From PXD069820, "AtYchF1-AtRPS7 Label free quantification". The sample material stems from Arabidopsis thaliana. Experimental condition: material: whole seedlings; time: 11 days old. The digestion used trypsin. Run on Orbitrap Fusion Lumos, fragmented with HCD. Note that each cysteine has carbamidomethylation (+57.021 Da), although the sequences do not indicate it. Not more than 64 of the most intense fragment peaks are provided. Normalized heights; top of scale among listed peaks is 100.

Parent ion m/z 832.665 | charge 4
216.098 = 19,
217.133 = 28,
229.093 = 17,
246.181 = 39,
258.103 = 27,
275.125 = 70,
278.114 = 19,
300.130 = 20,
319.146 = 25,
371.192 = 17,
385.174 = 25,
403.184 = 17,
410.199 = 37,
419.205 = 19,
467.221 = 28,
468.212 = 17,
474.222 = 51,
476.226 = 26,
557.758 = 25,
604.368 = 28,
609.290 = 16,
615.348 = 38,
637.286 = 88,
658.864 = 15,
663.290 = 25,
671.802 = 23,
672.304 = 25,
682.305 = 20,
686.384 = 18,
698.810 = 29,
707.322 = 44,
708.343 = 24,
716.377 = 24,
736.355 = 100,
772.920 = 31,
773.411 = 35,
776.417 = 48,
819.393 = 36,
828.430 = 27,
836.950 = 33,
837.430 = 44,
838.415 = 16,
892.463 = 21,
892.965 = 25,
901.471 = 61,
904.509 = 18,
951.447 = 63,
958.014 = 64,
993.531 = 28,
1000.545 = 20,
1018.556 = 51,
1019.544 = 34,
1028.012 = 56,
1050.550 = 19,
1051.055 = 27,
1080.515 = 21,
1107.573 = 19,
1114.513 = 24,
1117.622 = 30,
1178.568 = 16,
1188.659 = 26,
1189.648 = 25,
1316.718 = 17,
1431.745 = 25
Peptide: HHQAYVTNYNNALEQLDQAVNKGDASTVVK
How sure: firm, 99%
PTMs: none
Formula: C143H223N43O49
Calculated mass: 3326.6280 Da
Share of listed intensity explained: 79%
Cleavages seen: 23 of 29
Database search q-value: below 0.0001
Observed mass: 3326.631 Da
Order taken from the database: G23-D24, A25-V28, V29-K30
Identified fragments: 736.355 (b6); 637.286 (b5); 275.125 (b2); 958.014 (y18^2+); 951.447 (b8); 901.471 (y17^2+); 1018.556 (y10); 474.222 (b4); 776.417 (y8); 707.322 (b12^2+); 246.181 (y2); 410.199 (b7-18^2+); 819.393 (b7-18); 836.950 (y16^2+); 772.920 (y15^2+); 1117.622 (y11); 698.810 (b12-17^2+); 993.531 (y19^2+); 467.221 (b8-18^2+); 604.368 (y6); 828.430 (y16-17^2+); 1051.055 (y20^2+ isotope); 1188.659 (y12); 476.226 (b8^2+); 672.304 (b11^2+ isotope); 1431.745 (y14); 385.174 (b3-18); 663.290 (b11-17^2+); 892.965 (y17-17^2+); 557.758 (b9^2+); 319.146 (b5^2+); 716.377 (y14^2+); 1114.513 (b9); 671.802 (b11^2+); 892.463 (y17-18^2+); 300.130 (NNA internal); 1000.545 (y10-18); 1107.573 (y21^2+); 1050.550 (y20^2+); 216.098 (TN internal); 278.114 (NY internal); 419.205 (b7^2+); 904.509 (y9); 1316.718 (y13); 371.192 (LEQ internal); 403.184 (b3); 229.093 (NN internal); 609.290 (a5); 658.864 (y13^2+)